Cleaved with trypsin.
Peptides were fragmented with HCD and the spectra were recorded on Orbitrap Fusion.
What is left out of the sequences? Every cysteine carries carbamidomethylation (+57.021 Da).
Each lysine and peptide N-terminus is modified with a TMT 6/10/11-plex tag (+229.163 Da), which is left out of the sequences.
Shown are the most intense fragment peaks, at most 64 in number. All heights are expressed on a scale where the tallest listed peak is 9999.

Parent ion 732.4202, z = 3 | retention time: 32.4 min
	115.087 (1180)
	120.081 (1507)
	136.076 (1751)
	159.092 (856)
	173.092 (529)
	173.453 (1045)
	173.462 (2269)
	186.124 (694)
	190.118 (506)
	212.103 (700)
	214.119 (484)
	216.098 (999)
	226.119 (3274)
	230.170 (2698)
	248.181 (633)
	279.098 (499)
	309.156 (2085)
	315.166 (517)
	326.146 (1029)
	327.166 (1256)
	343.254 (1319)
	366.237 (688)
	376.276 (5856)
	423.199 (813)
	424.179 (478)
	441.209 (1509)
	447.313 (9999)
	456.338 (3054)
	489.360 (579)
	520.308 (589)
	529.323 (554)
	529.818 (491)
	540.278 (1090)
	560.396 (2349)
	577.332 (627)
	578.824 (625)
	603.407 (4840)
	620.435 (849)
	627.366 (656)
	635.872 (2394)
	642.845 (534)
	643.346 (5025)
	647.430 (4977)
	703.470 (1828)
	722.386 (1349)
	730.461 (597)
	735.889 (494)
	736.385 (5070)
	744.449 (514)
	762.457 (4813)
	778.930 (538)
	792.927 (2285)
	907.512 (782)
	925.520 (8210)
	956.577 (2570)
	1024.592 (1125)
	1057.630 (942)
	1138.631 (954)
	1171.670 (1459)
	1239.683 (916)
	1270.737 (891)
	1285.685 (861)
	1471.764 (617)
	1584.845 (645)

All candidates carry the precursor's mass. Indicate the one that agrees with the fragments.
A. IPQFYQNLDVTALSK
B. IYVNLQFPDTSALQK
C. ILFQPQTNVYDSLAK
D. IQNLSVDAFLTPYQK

It is C, ILFQPQTNVYDSLAK.

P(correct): 99%
Marked peaks: 447.313 y(2); 925.520 y(6); 376.276 y(1); 647.430 y(4); 603.407 b(3); 762.457 y(5); 226.119 internal-QP; 456.338 b(2); 230.170 cleaved tag; 956.577 b(6); 560.396 y(3); 309.156 internal-PQT-H2O; 136.076 immonium Y; 441.209 internal-PQTN; 120.081 immonium F; 1171.670 b(8); 343.254 b(1); 327.166 internal-PQT; 1024.592 y(7); 540.278 internal-PQTNV; 216.098 internal-TN; 1138.631 y(8); 1057.630 b(7); 1239.683 y(9); 1270.737 b(9); 907.512 y(6)-H2O; 186.124 internal-NV-CO; 315.166 internal-TNV; 744.449 y(5)-H2O; 279.098 internal-YD; 214.119 internal-NV